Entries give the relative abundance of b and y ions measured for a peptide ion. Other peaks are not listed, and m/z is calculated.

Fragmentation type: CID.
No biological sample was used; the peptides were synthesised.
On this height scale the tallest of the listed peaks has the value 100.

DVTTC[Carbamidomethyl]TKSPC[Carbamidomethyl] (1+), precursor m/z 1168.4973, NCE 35
363.133  1.0 = y3 | 491.228  4.0 = y4 | 577.229  3.0 = b5
592.276  4.0 = y5 | 678.276  8.0 = b6 | 752.307  2.0 = y6
806.371  9.0 = b7 | 853.354  2.0 = y7 | 893.403  100.0 = b8
954.402  3.0 = y8 | 990.456  4.0 = b9 | 1053.470  6.0 = y9

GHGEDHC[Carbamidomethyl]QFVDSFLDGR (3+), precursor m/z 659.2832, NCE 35
232.140  21.4 = y2 | 317.122  14.3 = b6^2 | 347.167  7.1 = y3
460.251  21.4 = y4 | 461.167  28.6 = b8^2 | 496.179  7.1 = b5
528.261  14.3 = y9^2 | 534.701  78.6 = b9^2 | 584.235  64.3 = b10^2
592.291  57.1 = y10^2 | 607.320  21.4 = y5 | 633.238  78.6 = b6
641.749  100.0 = b11^2 | 685.265  28.6 = b12^2 | 694.352  35.7 = y6
740.836  14.3 = y12^2 | 758.799  28.6 = b13^2 | 793.268  21.4 = b7
798.349  14.3 = y13^2 | 809.379  71.4 = y7 | 815.341  28.6 = b14^2
862.870  7.1 = y14^2 | 872.855  21.4 = b15^2 | 891.381  100.0 = y15^2
901.365  7.1 = b16^2 | 908.447  28.6 = y8 | 1055.516  14.3 = y9

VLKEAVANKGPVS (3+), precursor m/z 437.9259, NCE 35
213.160  3.0 = b2 | 301.169  2.0 = y6^2 | 320.705  6.0 = b6^2
336.687  10.0 = y7^2 | 356.224  6.0 = b7^2 | 359.193  4.0 = y4
386.222  2.0 = y8^2 | 413.245  2.0 = b8^2 | 470.297  2.0 = b4
477.293  4.0 = b9^2 | 487.287  2.0 = y5 | 505.803  2.0 = b10^2
541.334  5.0 = b5 | 550.309  18.0 = y11^2 | 554.330  6.0 = b11^2
601.330  9.0 = y6 | 603.864  100.0 = b12^2 | 606.851  5.0 = y12^2
640.403  10.0 = b6 | 672.367  11.0 = y7 | 711.440  2.0 = b7
771.436  1.0 = y8 | 825.483  1.0 = b8